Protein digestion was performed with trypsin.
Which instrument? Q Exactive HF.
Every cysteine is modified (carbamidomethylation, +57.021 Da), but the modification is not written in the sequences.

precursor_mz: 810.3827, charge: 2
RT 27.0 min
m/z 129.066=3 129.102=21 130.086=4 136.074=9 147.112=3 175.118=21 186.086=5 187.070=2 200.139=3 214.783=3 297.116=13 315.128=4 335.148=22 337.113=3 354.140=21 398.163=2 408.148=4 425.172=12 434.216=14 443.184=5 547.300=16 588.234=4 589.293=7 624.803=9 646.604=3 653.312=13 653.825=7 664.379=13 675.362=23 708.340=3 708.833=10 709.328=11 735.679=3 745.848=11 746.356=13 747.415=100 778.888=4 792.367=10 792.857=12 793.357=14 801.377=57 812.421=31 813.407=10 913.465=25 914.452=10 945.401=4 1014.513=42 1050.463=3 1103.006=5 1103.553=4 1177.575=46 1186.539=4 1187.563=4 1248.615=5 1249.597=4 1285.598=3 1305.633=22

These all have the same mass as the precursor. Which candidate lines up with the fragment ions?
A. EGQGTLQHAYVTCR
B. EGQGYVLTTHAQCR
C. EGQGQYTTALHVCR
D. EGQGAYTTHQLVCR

D - EGQGAYTTHQLVCR. Per candidate, the matched b and y ions number 10 for A, 10 for B, 12 for C and 21 for D.

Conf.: 0.99
Labelled peaks:
y1 175.118
y2 335.148
y3 434.216
y4 547.300
y5 675.362
y6 812.421
y7 913.465
y8 1014.513
y9 1177.575
y9^2 589.293
y10 1248.615
y10^2 624.803
y11 1305.633
y11^2 653.312
y13^2 745.848
b2 187.070
b3 315.128
b5 443.184
b9 945.401
b11 1186.539
b12 1285.598
y12-18^2 708.340
y12-17^2 708.833
b3-18 297.116
b4-18 354.140
b5-18 425.172
b6-18 588.234
precursor-18^2 801.377
internal GA 129.066
internal GQ 186.086
imm Y 136.074
y12-17^2 iso1 709.328
y13^2 iso1 746.356